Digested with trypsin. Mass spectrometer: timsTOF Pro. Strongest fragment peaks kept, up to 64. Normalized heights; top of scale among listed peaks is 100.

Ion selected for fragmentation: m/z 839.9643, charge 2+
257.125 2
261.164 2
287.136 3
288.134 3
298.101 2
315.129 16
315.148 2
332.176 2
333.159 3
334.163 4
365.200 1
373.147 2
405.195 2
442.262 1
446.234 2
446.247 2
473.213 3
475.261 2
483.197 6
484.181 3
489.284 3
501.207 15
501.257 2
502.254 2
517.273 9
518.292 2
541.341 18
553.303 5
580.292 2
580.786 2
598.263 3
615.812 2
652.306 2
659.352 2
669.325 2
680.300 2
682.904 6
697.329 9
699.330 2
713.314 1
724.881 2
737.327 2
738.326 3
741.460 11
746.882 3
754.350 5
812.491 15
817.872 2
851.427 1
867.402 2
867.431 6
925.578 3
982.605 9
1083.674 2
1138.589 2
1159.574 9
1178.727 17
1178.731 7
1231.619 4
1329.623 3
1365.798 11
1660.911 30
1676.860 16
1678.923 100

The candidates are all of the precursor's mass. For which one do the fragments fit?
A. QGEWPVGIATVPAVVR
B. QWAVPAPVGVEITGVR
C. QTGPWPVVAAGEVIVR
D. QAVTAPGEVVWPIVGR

A (QGEWPVGIATVPAVVR).

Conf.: confident
Marked peaks: [(1678.923, "prec+"), (541.341, "y5+"), (1178.727, "y12+"), (315.129, "b3+"), (812.491, "y8+"), (501.207, "b4+"), (741.460, "y7+"), (982.605, "y10+"), (697.329, "b6+"), (483.197, "b4-H2O+"), (682.904, "y13++"), (867.431, "b8+"), (754.350, "b7+"), (484.181, "b4-NH3+"), (598.263, "b5+"), (473.213, "a4+"), (925.578, "y9+"), (287.136, "a3+"), (680.300, "b6-NH3+"), (298.101, "b3-NH3+"), (373.147, "int GEW"), (737.327, "b7-NH3+"), (1138.589, "b11+")]